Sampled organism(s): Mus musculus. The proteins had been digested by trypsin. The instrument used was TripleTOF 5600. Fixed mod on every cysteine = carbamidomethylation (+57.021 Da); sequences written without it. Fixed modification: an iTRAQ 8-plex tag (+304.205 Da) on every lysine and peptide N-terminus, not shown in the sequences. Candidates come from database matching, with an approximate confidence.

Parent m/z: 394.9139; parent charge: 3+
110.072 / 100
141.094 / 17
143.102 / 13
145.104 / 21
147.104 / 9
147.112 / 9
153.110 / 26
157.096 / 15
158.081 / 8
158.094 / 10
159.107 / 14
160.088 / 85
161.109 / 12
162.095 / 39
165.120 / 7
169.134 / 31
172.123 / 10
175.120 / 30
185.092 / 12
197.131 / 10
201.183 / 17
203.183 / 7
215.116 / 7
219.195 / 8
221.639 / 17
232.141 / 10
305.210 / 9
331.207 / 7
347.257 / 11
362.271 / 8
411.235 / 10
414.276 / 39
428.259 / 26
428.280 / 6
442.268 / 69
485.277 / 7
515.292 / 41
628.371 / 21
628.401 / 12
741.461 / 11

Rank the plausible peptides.
HLLSPVGR
P(correct): 0.99

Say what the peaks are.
{"y1": 175.120, "y2": 232.141, "y3": 331.207, "y4": 428.259, "y5": 515.292, "y6": 628.371, "y7": 741.461, "b1": 442.268, "b1++": 221.639, "y1-NH3": 158.094, "y2-NH3": 215.116, "y4-NH3": 411.235, "a1": 414.276, "VG internal": 157.096, "SP internal": 185.092, "imm. H": 110.072, "tag ion": 305.210}